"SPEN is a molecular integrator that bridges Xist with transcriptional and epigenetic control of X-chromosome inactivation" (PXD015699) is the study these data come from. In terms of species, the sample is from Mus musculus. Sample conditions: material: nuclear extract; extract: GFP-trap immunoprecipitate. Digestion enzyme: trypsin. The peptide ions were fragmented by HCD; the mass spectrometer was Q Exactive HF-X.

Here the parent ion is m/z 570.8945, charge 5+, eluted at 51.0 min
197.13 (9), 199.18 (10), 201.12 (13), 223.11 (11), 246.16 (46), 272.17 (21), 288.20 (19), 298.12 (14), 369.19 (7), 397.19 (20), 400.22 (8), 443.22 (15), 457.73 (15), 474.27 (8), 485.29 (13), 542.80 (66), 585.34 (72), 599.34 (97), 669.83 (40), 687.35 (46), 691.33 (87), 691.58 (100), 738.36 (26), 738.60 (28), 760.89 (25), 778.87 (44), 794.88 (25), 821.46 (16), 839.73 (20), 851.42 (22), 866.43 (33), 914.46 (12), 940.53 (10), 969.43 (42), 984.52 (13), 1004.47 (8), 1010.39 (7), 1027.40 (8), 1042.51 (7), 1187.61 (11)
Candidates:
1. RSENRVVVSGLPPSGSWQDLKDHMR (90%)
Intensity explained: 25%
Bonds covered: 8 of 24
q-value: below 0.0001
Protein match: Serine/arginine-rich splicing factor 1 (Srsf1, Q6PDM2)
Residues: 118-142
Order taken from the database: R1-V8, S9-G10, P13-W17, L20-D22, H23-R25
Matched peaks:
400.22  y6++
443.22  y3+
457.73  y7++
542.80  b10++
599.34  b11++
778.87  y13++
914.46  y7+
940.53  b8+
1042.51  y8+